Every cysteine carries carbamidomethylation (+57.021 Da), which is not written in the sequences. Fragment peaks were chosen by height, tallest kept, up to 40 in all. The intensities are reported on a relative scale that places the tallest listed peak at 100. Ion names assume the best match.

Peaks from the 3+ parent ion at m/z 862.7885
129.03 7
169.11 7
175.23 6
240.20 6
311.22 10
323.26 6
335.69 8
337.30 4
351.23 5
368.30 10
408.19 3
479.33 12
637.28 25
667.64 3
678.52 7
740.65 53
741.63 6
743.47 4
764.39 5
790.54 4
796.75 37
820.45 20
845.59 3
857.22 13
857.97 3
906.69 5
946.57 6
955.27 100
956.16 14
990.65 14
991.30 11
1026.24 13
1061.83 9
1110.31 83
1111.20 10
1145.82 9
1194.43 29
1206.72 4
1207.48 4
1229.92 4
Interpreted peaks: y1 +R = 175.23 | y6++ = 335.69 | y14++ = 743.47 | y18++ = 906.69 | y19++ +P = 955.27 | y19+++ = 637.28 | y20++ +A = 990.65 | y21++ +A = 1026.24 | y22++ +A = 1061.83 | y23++ +P = 1110.31 | y23+++ = 740.65 | y24++ +A = 1145.82 | y24+++ = 764.39 | y25++ +P = 1194.43 | y25+++ = 796.75 | y26++ +A = 1229.92 | y26+++ = 820.45 | b4 = 368.30 | b8 = 678.52 | b26++ = 1206.72 | y12-H2O = 1207.48 | b4-NH3 = 351.23
Plausible peptides:
- KAPAPAAAPPSAAPYGTNPGEGRPGKR, 99%
Mods: none
Formula: C113H180N36O34
Theoretical neutral mass: 2585.3463 Da
Error: -1.0 ppm
Share of listed intensity explained: 78%
Bonds covered: 12 of 26
Residues whose order the peaks leave open: P10-A13, P14-E21, G22-K26

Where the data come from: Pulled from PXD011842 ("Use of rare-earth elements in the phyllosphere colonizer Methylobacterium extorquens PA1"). The sample was taken from Methylorubrum extorquens PA1. The enzyme used for digestion was trypsin. The spectra come from Orbitrap Fusion, and fragmentation was by HCD. Expect fragment mass errors of up to 0.5 m/z.